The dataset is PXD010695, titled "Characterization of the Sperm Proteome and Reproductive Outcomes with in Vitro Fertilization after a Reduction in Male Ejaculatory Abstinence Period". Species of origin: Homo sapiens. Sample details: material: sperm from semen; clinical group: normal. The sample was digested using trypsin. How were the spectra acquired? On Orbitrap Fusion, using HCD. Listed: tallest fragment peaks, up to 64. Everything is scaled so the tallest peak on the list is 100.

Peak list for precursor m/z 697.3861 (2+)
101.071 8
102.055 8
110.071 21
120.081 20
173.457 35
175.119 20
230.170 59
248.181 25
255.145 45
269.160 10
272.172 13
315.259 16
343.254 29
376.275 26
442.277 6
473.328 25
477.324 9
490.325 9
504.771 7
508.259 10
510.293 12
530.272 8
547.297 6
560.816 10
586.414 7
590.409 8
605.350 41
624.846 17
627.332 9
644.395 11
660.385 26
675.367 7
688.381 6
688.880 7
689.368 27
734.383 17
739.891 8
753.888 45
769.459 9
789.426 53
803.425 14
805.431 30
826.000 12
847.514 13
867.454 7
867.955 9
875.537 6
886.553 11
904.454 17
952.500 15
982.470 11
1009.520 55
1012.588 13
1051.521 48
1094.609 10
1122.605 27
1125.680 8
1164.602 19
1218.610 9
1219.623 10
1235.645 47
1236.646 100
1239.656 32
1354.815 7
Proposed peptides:
#1 (tmt)-LFDQ(deam)AFGLPR | 99%
Chemical formula: C63[13C]4H101N14[15N]O17
Monoisotopic mass: 1392.7604 Da
Error: -2.0 ppm
Explained intensity: 44%
Bonds covered: 9 of 9
Assigned peaks: immonium F at 120.081, y1+ at 175.119, intact tag at 230.170, y2-NH3+ at 255.145, y2+ at 272.172, a1+ at 315.259, b1+ at 343.254, y4+ at 442.277, b2+ at 490.325, b3+ at 605.350, y6+ at 660.385, prec-H2O++ at 688.381, prec-NH3++ at 688.880, y7+ at 789.426, b5+ at 805.431, y8+ at 904.454, b6+ at 952.500, b7+ at 1009.520, y9+ at 1051.521, a8+ at 1094.609, b8+ at 1122.605